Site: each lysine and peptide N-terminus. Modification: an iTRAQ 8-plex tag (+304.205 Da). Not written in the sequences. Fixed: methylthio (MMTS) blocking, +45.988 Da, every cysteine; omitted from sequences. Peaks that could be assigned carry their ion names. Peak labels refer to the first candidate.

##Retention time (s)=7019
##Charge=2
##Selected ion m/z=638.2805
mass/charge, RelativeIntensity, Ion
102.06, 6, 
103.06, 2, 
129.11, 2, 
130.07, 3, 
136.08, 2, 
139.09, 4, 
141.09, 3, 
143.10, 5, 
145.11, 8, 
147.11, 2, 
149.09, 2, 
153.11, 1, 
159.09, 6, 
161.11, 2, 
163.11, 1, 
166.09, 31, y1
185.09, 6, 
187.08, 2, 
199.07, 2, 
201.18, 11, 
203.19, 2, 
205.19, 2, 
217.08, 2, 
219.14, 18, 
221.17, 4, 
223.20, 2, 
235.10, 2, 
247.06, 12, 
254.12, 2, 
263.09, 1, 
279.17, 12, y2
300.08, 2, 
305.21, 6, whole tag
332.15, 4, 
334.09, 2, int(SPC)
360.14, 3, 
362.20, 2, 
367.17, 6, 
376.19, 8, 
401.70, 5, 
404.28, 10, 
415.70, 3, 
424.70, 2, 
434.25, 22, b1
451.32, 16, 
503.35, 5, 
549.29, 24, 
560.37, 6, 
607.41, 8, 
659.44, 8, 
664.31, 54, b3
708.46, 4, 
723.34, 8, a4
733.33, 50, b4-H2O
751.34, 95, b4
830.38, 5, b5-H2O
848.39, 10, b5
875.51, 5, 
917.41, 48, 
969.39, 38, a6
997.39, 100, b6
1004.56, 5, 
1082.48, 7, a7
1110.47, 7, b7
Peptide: EDDSPCIF
Certainty: 99%
Matched intensity: 60%
Bond coverage: 6 of 7
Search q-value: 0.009
Precursor neutral mass: 1274.546 Da
Specificity: one end was not made by the enzyme

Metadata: Organisms in this study: Lupinus albus and Lupinus mutabilis. The study asks how sugar starvation and asparagine feeding change the proteome of lupin embryonic axes, with a focus on lipid breakdown, peroxisomes and autophagy. Embryonic axes of white lupin and Andean lupin were isolated from imbibed seeds and cultured for 96 h in the dark on Heller medium with or without 60 mM sucrose, each with or without 35 mM asparagine. Proteins were compared by multiplexed iTRAQ labelling in three independent experiments. Proteins were cut into peptides with trypsin. Recorded on Q Exactive.